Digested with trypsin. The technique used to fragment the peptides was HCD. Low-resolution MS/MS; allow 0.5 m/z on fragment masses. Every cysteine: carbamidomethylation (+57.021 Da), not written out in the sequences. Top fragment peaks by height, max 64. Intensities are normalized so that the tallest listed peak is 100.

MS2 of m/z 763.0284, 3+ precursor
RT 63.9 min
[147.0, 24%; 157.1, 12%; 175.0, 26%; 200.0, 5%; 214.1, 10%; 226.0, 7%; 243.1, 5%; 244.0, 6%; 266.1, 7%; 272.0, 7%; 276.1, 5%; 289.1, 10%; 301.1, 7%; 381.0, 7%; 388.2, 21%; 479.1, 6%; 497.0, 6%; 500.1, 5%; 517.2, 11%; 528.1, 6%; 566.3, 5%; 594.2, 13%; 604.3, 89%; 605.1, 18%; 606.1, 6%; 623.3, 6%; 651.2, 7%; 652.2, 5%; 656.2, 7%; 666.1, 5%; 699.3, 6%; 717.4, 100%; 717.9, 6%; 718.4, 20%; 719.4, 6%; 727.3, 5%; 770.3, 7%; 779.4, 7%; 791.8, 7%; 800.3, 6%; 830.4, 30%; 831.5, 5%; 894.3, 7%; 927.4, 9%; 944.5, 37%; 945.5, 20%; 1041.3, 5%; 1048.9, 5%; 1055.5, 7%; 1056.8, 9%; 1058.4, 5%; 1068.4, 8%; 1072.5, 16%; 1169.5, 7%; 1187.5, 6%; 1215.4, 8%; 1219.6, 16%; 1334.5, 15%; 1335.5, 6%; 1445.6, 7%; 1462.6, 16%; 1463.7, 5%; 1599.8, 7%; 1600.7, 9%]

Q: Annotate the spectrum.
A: y6 (717.4); y5 (604.3); y8 (944.5); y7 (830.4); y1 or b2 (175.0); a2 (147.0); y3 (388.2); y8 M+1 (945.5); y5 M+1 (605.1); y9 (1072.5); y10 (1219.6); y12 (1462.6); y11 (1334.5); y1-H2O or b2-H2O (157.1); y4 (517.2); b3-H2O (214.1); y2 (289.1); b20 2+ or y19 2+ (1056.8); y8-NH3 (927.4); b11 (1068.4); b12 (1215.4); y9-NH3 (1055.5); y13 (1599.8); y12-NH3 (1445.6); y11 M+1 (1335.5); y13 2+ (800.3); y4-NH3 (500.1); y12 M+1 (1463.7); y7 M+1 (831.5)

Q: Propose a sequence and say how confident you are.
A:
#1 SSGGGENVHQDFQNLLSEVNR (99%)

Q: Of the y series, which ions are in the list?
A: y2, y3, y4, y5, y6, y7, y8, y9, y10, y11, y12 and y13.

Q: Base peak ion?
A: At m/z 717.4: y6, corresponding to the last 6 residues (LSEVNR), charge 1+.

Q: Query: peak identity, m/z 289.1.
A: The peak at m/z 289.1 comes from y2, that is, the last 2 residues (NR), charge 1+.

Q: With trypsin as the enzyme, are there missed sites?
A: None.